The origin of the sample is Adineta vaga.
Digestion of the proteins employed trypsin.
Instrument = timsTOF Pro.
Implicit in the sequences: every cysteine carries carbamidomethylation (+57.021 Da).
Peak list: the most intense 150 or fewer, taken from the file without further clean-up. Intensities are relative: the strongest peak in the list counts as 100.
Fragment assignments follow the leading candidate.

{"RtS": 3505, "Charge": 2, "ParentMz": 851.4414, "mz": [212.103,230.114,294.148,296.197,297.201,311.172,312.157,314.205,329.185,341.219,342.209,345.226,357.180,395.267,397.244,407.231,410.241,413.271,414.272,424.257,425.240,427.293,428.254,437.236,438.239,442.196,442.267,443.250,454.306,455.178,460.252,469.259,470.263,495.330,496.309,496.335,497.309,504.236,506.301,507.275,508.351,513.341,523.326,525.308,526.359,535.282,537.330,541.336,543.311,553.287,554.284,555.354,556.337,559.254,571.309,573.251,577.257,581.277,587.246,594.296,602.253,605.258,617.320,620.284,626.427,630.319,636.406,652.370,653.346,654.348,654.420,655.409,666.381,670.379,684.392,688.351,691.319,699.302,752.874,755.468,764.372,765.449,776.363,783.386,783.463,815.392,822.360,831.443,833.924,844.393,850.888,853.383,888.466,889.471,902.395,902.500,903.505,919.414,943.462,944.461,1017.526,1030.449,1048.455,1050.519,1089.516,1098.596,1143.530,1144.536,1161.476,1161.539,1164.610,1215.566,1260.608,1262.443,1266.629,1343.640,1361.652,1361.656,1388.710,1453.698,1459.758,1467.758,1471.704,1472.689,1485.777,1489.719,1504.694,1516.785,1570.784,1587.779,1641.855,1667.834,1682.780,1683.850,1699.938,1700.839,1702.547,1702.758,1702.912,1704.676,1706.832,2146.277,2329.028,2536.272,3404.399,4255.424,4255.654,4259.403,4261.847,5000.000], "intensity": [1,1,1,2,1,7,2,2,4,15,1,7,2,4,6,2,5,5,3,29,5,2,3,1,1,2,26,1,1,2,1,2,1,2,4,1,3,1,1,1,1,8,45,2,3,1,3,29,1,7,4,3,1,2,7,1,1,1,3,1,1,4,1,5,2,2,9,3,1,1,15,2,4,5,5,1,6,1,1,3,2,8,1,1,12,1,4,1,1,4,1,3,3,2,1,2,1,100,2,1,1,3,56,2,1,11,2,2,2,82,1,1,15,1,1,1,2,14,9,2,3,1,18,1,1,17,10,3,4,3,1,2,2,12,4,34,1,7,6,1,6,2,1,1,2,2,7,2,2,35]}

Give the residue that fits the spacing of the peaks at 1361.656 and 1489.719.
The residue mass of glutamine (Q) is 128.059, which matches the gap of 128.063.

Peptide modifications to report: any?
No reportable modification.

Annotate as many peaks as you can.
345.226 y3 | 460.252 y4 | 620.284 y5 | 691.319 y6 | 822.360 y7 | 919.414 y8 | 1048.455 y9 | 1161.539 y10 | 581.277 y10²⁺ | 1260.608 y11 | 1361.656 y12 | 1489.719 y13 | 341.219 b3 | 442.267 b4 | 541.336 b5 | 654.420 b6 | 783.463 b7 | 902.395 y8-NH3 | 1030.449 y9-H2O | 1143.530 y10-H2O | 1343.640 y12-H2O | 1471.704 y13-H2O | 1472.689 y13-NH3 | 1570.784 y14-H2O | 424.257 b4-H2O | 425.240 b4-NH3 | 523.326 b5-H2O | 636.406 b6-H2O | 765.449 b7-H2O | 414.272 a4 | 513.341 a5 | 626.427 a6 | 755.468 a7 | 212.103 internal QT-H2O | 230.114 internal QT | 296.197 internal TVI-H2O | 311.172 internal VQT-H2O | 314.205 internal TVI | 329.185 internal VQT | 428.254 internal VQTV | 443.250 internal TVIE | 1144.536 y10-H2O isotope

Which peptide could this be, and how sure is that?
LVQTVIEPMACDGLR
Confidence in the match: 99%
Other possibilities: none in contention

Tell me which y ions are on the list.
y3, y4, y5, y6, y7, y8, y9, y10, y11, y12 and y13.